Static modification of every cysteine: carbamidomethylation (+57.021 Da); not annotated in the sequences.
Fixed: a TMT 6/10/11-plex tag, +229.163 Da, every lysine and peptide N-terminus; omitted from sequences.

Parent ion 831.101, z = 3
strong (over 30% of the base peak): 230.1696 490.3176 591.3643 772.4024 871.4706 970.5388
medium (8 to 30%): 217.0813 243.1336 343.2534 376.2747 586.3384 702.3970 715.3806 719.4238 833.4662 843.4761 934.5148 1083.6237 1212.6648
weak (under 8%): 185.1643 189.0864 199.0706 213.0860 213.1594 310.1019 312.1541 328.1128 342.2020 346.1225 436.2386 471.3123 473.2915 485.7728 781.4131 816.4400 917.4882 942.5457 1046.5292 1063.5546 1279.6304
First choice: IQDEGVVLESEETNQTNK
Confidence in the match: near certain, 99%
Alternatives: -
Modified residues: only the fixed ones
Intensity explained: 95%
Organism: Homo sapiens
Ion assignments: 376.2747 is y1, 490.3176 is y2, 591.3643 is y3, 719.4238 is y4, 833.4662 is y5, 934.5148 is y6, 1063.5546 is y7, 1279.6304 is y9, 343.2534 is b1, 471.3123 is b2, 586.3384 is b3, 715.3806 is b4, 772.4024 is b5, 871.4706 is b6, 970.5388 is b7, 1083.6237 is b8, 1212.6648 is b9, 473.2915 is y2-NH3, 702.3970 is y4-NH3, 816.4400 is y5-NH3, 917.4882 is y6-NH3, 1046.5292 is y7-NH3, 843.4761 is a6, 942.5457 is a7, 185.1643 is int(VL-CO), 189.0864 is int(ES-CO), 199.0706 is int(ES-H2O), 213.1594 is int(VL), 217.0813 is int(ES), 243.1336 is int(LE), 328.1128 is int(ESE-H2O), 342.2020 is int(VLE), 346.1225 is int(ESE), 230.1696 is tag ion

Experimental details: This one is from Homo sapiens. The sample: strain: SaOS-2; material: osteosarcoma cells; tmt mix: MST4 overexpression and empty vector control, three replicates each. Digestion was done with trypsin. Acquisition details: instrument Orbitrap Fusion, fragmentation HCD.